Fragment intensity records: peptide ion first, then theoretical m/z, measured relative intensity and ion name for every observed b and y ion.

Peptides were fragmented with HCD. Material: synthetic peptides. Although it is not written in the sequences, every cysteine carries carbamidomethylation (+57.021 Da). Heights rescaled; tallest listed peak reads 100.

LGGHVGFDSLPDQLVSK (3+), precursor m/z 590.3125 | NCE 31
147.113 5 <y1> / 171.113 2 <b2> / 228.134 1 <b3> / 234.145 8 <y2> / 333.213 3 <y3> / 365.193 5 <b4> / 392.193 5 <b8++> / 393.721 75 <y7++>
435.709 8 <b9++> / 446.297 3 <y4> / 450.263 2 <y8++> / 464.262 7 <b5> / 492.251 1 <b10++> / 521.283 3 <b6> / 574.356 9 <y5> / 598.291 1 <b12++>
668.352 5 <b7> / 689.383 11 <y6> / 783.378 8 <b8> / 786.436 100 <y7> / 870.410 39 <b9> / 983.495 11 <b10>

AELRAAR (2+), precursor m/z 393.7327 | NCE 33
175.119 80 <y1> / 201.087 20 <b2> / 237.151 2 <y4++> / 246.156 10 <y2> / 293.693 100 <y5++> / 317.193 21 <y3> / 358.214 3 <y6++> / 470.272 4 <b4>
541.309 5 <b5> / 612.346 7 <b6>

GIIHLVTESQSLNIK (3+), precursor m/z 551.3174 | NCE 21
147.113 10 <y1> / 171.113 4 <b2> / 260.197 8 <y2> / 284.197 1 <b3> / 287.682 2 <y5++> / 317.208 4 <b6++> / 351.711 10 <y6++> / 367.732 10 <b7++>
374.240 12 <y3> / 395.227 35 <y7++> / 421.256 2 <b4> / 432.253 22 <b8++> / 459.748 4 <y8++> / 475.769 25 <b9++> / 487.324 23 <y4> / 510.272 14 <y9++>
534.340 8 <b5> / 539.798 14 <b10++> / 559.806 1 <y10++> / 574.356 100 <y5> / 583.314 14 <b11++> / 616.348 1 <y11++> / 633.408 43 <b6> / 639.856 1 <b12++>
684.878 2 <y12++> / 696.878 4 <b13++> / 702.414 36 <y6> / 734.456 19 <b7> / 741.420 9 <y13++> / 753.420 5 <b14++> / 789.446 42 <y7> / 863.499 31 <b8>
918.489 8 <y8> / 950.531 8 <b9> / 1019.537 5 <y9> / 1078.589 1 <b10> / 1165.621 1 <b11>

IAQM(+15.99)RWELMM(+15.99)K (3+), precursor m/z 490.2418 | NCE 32
147.113 75 <y1> / 185.128 39 <b2> / 294.148 41 <y2> / 425.189 20 <y3> / 466.226 16 <b7++> / 505.252 9 <y7++> / 538.273 24 <y4> / 616.324 4 <b5>
642.799 37 <y9++> / 667.315 6 <y5> / 678.317 100 <y10++> / 853.395 4 <y6> / 931.445 21 <b7> / 1009.496 3 <y7>

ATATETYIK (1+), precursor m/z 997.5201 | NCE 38
147.113 69 <y1> / 173.092 100 <b2> / 244.129 11 <b3> / 260.197 71 <y2> / 345.177 44 <b4> / 423.260 39 <y3> / 474.219 14 <b5> / 524.308 41 <y4>
575.267 19 <b6> / 653.350 9 <y5> / 754.398 6 <y6> / 825.435 4 <y7>